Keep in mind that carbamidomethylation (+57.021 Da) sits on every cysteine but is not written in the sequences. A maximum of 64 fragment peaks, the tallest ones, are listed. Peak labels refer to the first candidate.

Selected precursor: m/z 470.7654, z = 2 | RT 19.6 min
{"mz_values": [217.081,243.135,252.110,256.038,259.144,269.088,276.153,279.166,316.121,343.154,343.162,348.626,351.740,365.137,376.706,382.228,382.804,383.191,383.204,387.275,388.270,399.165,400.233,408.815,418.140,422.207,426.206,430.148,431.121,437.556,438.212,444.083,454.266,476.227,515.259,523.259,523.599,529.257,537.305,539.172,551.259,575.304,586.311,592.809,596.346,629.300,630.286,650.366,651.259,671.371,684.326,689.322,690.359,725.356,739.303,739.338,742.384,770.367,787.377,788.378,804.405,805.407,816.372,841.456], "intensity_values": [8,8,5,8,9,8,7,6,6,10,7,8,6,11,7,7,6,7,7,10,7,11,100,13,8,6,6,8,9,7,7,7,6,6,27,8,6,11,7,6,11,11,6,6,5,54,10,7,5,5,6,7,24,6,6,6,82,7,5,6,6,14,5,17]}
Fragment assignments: {"y(3) +PQR": 400.233, "y(4) +D": 515.259, "y(5) +N": 629.300, "y(6) +L": 742.384, "y(7) +V": 841.456, "y(3)-NH3": 383.204, "y(6)-NH3": 725.356, "internal-LND": 343.162}
ID: VVLNDPQR (secure, 99%)
PTMs: none | Molecular formula: C40H69N13O13 | Precursor error: +2.6 ppm | Share of listed intensity explained: 41% | Cleavages seen: 5 of 7 | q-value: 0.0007 | Protein: PTS system, N-acetylglucosamine-specific IIBC component (CCNA_00458, A0A0H3C5G3) | Protein positions: 536-543 | Organism: Caulobacter vibrioides | Order taken from the database: P6-R8

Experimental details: Sample organism: Caulobacter vibrioides NA1000. Experimental condition: strain: NA1000; material: whole cells. Enzyme: trypsin. Instrument for these spectra: timsTOF Pro.